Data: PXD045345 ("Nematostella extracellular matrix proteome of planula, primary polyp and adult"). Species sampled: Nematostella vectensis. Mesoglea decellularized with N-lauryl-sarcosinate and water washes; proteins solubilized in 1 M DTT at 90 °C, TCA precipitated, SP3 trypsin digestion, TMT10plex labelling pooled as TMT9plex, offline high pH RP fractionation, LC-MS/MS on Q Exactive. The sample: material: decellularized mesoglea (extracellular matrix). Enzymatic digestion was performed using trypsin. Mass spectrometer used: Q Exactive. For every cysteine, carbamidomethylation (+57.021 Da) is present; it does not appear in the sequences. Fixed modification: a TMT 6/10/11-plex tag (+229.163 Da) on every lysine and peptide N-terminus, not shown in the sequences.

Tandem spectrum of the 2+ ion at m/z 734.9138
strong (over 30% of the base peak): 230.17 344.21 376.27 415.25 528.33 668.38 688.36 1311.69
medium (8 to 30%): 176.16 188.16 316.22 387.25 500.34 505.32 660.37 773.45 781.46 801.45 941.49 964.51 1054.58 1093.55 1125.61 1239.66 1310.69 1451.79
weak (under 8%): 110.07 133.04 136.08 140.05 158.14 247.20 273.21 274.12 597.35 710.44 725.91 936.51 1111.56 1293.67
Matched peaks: immonium C(cam) 133.04; immonium Y 136.08; intact tag 230.17; int(LC) 274.12; a1 316.22; b1 344.21; y1 376.27; a2 387.25; b2 415.25; a3 500.34; y2 505.32; b3 528.33; a4 660.37; y3 668.38; b4 688.36; p-H2O++ 725.91; a5 773.45; y4 781.46; b5 801.45; a6 936.51; y5 941.49; b6 964.51; y6 1054.58; b7 1093.55; y7 1125.61
Interpretation: NALCIYEK
ID confidence: secure, 99%
Mods: only the fixed ones | Formula: C60[13C]8H111N13[15N]2O18S | Calculated mass: 1467.8161 Da | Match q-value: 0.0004 | Neutral mass: 1467.813 Da | Order not shown by the fragments: none